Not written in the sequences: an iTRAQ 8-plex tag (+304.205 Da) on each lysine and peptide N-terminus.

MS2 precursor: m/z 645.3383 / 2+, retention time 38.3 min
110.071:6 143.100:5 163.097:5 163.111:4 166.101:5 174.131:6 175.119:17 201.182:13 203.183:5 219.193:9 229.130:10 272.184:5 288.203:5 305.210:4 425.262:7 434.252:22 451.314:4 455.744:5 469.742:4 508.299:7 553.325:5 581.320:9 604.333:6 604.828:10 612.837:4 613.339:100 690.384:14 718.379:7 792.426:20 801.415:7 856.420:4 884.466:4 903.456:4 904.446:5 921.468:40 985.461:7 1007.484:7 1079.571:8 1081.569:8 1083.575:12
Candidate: EFHM[+15.9949]HLR
Estimated probability: 99%
Modifications: oxidation on M4
Formula: C50[13C]7H88N17[15N]O14S
Calculated monoisotopic mass: 1288.6653 Da
Error: -2.5 ppm
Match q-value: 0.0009
Residues whose order the peaks leave open: none
Explained peaks:
Imm-H 110.071
y1 175.119
y2 288.203
cleaved tag 305.210
y3 425.262
b1 434.252
y4-CH4SO 508.299
a2 553.325
b2 581.320
parent-CH4SO(2+) 613.339
a3 690.384
b3 718.379
y6-CH4SO 792.426
b4-CH4SO 801.415
y6 856.420

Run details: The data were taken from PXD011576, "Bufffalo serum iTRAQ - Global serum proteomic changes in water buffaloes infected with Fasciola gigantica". Material from Bos taurus was analysed. Sample conditions: material: serum; extract: abundant protein depletion (ProteoMiner), tryptic peptides. The enzyme used for digestion was trypsin. Spectra were acquired by HCD fragmentation; the instrument was LTQ Orbitrap.